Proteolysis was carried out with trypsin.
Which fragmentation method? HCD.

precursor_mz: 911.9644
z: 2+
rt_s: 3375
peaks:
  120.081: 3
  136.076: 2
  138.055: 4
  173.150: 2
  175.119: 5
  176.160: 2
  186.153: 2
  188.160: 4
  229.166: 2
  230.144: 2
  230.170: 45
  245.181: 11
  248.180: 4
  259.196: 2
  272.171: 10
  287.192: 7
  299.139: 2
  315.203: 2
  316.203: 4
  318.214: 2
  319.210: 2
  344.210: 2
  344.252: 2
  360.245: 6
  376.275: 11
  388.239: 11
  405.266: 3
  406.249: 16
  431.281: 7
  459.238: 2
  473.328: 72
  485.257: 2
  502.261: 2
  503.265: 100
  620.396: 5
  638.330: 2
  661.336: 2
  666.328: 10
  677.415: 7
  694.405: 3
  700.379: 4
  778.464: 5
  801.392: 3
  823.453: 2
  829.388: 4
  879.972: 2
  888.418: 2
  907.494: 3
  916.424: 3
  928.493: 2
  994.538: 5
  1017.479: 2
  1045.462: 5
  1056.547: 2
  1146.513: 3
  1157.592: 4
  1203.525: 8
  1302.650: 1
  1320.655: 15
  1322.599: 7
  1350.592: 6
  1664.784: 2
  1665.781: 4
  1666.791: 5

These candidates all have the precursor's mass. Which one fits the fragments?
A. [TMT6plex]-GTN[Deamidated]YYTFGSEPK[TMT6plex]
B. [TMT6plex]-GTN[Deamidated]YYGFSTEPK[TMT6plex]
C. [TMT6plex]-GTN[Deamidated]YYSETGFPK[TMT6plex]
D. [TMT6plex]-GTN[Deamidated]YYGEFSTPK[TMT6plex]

C
Matched b and y ions stand at 11 for A, 11 for B, 18 for C and 11 for D.

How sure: almost certain, 99%
Labelled peaks: y1 376.275 | y2 473.328 | y3 620.396 | y4 677.415 | y5 778.464 | y7 994.538 | y8 1157.592 | y9 1320.655 | b1 287.192 | b2 388.239 | b3 503.265 | b4 666.328 | b5 829.388 | b6 916.424 | b7 1045.462 | b8 1146.513 | b9 1203.525 | b10 1350.592 | y9-H2O 1302.650 | b3-H2O 485.257 | a1 259.196 | a2 360.245 | a4 638.330 | a5 801.392 | a10 1322.599 | imm(F) 120.081 | imm(Y) 136.076 | intact tag 230.170